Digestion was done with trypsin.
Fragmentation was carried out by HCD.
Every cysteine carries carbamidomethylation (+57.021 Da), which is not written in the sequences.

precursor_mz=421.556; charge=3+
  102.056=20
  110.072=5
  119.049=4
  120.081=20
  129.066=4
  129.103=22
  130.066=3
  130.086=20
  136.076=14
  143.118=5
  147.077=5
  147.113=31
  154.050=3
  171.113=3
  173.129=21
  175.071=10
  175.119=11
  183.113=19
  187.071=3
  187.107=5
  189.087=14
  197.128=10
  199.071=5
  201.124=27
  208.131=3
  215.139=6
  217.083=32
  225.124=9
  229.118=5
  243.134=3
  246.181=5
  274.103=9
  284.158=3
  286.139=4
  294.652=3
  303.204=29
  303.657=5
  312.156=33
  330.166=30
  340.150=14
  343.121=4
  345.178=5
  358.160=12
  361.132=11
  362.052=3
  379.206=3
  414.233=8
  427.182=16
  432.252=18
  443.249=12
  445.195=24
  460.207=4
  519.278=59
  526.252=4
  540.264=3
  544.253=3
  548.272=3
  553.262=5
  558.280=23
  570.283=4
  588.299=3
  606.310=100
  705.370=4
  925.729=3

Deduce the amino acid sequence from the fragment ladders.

Charge 3+ and m/z 421.556 put the neutral mass of the precursor at 1261.646 Da.

Stepping through the y ions from the C-terminus, beginning from water plus a proton (19.018):
y1 147.113: +128.095 = K
y2 246.181: +99.068 = V
y3 303.204: +57.023 = G
y5 519.278: +216.074 = a gap that could be D + T, or E + S
y6 606.310: +87.032 = S
y7 705.370: +99.060 = V
From the last y ion up to MH+: 557.28 = a gap that this step does not resolve

In the b series, reading runs from the N-terminus and begins at a proton (1.007):
b2 201.124: +200.117 = a gap that could be L/I + S, or T + V
b3 330.166: +129.042 = E
b4 443.249: +113.083 = L/I
b5 558.280: +115.031 = D

These singly charged ions give only part of the sequence: [gap 200.117]ELDVS[gap 216.074]GVK. I and L are not distinguished.

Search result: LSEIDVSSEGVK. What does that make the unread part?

200.117: LS, 200.116 by calculation
216.074: SE, 216.075 by calculation
The peptide's calculated mass is 1261.640 Da.

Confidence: very high
Fragment annotation: 102.06 E immonium; 129.10 y1-H2O; 130.09 y1-NH3; 147.08 internal-SS-CO; 147.11 y1; 173.13 a2; 175.07 internal-SS; 183.11 b2-H2O; 187.07 internal-EG; 187.11 internal-VS; 189.09 internal-SE-CO; 199.07 internal-SE-H2O; 201.12 b2; 215.14 internal-EI-CO; 217.08 internal-SE; 225.12 internal-EI-H2O; 229.12 internal-ID; 243.13 internal-EI; 246.18 y2; 274.10 internal-SEG; 286.14 internal-EGV; 294.65 y6-H2O²⁺; 303.20 y3; 303.66 y6²⁺; 312.16 b3-H2O; 330.17 b3; 340.15 internal-EID-H2O; 358.16 internal-EID; 414.23 y4-H2O; 443.25 b4; 445.20 internal-SEID; 519.28 y5; 540.26 b5-H2O; 558.28 b5; 588.30 y6-H2O; 606.31 y6; 705.37 y7